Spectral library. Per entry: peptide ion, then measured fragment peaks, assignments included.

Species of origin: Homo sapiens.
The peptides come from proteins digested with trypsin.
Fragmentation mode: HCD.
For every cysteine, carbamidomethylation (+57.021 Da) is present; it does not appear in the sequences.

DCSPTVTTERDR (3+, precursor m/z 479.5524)
> 129.102 26,
> 130.086 6,
> 133.061 37,
> 136.076 6,
> 147.113 12,
> 157.061 3,
> 157.097 6 = int(SP-28),
> 159.077 11,
> 171.113 6 = int(PT-28),
> 175.119 28 = y1,
> 181.097 5 = int(PT-18),
> 185.056 16,
> 185.092 5 = int(SP),
> 199.108 8 = int(PT),
> 220.075 4,
> 226.083 3,
> 227.139 8,
> 234.055 3,
> 242.150 7,
> 248.070 15 = a2,
> 259.039 7,
> 268.129 6,
> 272.088 18,
> 276.065 20 = b2,
> 298.176 4 = int(PTV),
> 344.685 12,
> 356.192 3,
> 358.682 21,
> 358.856 8 = y9^3,
> 366.698 8,
> 381.863 10,
> 389.196 11 = y6^2,
> 438.730 13 = y7^2,
> 440.218 6,
> 449.234 4,
> 489.254 26 = y8^2,
> 494.247 7,
> 528.776 8 = y9-18^2,
> 529.272 9 = y9-17^2,
> 532.310 5,
> 537.781 100 = y9^2,
> 542.255 5,
> 559.283 5,
> 566.292 4,
> 572.292 7 = y10-18^2,
> 581.296 86 = y10^2,
> 603.276 3,
> 614.346 4,
> 659.309 5 = y5-17,
> 661.353 7,
> 676.339 3 = y5,
> 688.362 27,
> 694.344 3,
> 716.357 20,
> 732.389 20,
> 760.357 13 = y6-17,
> 777.388 7 = y6,
> 859.427 6 = y7-17,
> 876.452 3 = y7,
> 900.441 5,
> 960.475 7 = y8-17,
> 977.499 3 = y8,
> 987.474 5,
> 1005.490 4
Estimated probability: 99%